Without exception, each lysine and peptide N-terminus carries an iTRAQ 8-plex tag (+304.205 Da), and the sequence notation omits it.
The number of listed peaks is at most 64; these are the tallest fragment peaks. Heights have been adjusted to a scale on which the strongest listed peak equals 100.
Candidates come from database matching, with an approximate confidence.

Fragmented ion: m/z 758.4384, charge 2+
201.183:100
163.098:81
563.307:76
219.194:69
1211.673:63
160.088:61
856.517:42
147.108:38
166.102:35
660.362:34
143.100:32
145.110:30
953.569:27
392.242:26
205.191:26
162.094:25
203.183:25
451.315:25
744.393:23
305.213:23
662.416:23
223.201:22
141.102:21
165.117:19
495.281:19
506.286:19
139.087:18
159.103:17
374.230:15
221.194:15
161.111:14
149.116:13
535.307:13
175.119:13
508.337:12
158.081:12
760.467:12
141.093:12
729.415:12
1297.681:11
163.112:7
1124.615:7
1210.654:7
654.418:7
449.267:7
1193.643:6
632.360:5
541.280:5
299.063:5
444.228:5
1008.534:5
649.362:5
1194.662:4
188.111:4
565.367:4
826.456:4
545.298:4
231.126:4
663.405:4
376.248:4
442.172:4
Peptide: SGGGPPPPGGK, probability 99%
Modifications: only the fixed ones
Elemental formula: C53[13C]14H110N18[15N]2O19
Monoisotopic mass: 1514.8667 Da
From protein: Microtubule-associated protein 1B (A0A3Q1GYT1)
Residues: 1722-1732
Species: Acanthochromis polyacanthus
Neutral mass: 1514.862 Da
Order taken from the database: none
Identified fragments: [(563.31, "b4+"), (856.52, "y6+"), (660.36, "b5+"), (953.57, "y7+"), (392.24, "b1+"), (451.32, "y1+"), (305.21, "intact tag"), (662.42, "y4+"), (506.29, "b3+"), (508.34, "y2+"), (1124.62, "y10+"), (449.27, "b2+"), (632.36, "a5+"), (1008.53, "b9+"), (565.37, "y3+"), (545.30, "b4-H2O+")]

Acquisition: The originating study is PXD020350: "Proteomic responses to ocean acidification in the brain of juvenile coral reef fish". The sample was taken from Acanthochromis polyacanthus. Sample conditions: material: whole brain; time: juvenile, 5 weeks old; extract: protein, tryptic peptides, SCX fractionated; mixed channels: control and elevated CO2 (short-term, long-term, inter-generational) for sensitive and tolerant parental phenotypes. Digest: trypsin. Which instrument? Q Exactive HF.